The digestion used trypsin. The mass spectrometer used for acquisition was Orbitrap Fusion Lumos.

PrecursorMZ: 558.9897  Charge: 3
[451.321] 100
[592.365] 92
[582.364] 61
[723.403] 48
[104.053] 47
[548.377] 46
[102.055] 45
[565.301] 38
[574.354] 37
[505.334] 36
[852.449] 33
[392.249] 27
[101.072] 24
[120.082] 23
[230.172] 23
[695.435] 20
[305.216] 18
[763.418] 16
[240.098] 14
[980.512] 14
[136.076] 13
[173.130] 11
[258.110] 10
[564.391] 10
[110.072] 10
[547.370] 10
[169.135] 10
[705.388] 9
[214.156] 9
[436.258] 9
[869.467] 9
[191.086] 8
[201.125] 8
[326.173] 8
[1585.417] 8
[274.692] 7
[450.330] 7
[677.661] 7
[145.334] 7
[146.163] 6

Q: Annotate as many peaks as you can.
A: 451.321 = y1 +K(+304.21), 582.364 = y2 +M, 392.249 = b1 +(+304.21)-S, 505.334 = b2 +I, 592.365 = b3 +S, 723.403 = b4 +M, 852.449 = b5 +E, 980.512 = b6 +Q, 574.354 = b3-H2O, 705.388 = b4-H2O, 173.130 = internal IS-CO, 201.125 = internal IS, 240.098 = internal EQ-H2O, 258.110 = internal EQ, 101.072 = Q immonium, 102.055 = E immonium, 104.053 = M immonium, 305.216 = cleaved tag

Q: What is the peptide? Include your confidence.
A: (+304.21)-SISMEQLMK(+304.21)
Confidence: 99%
Other contenders: none

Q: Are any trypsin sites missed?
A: None.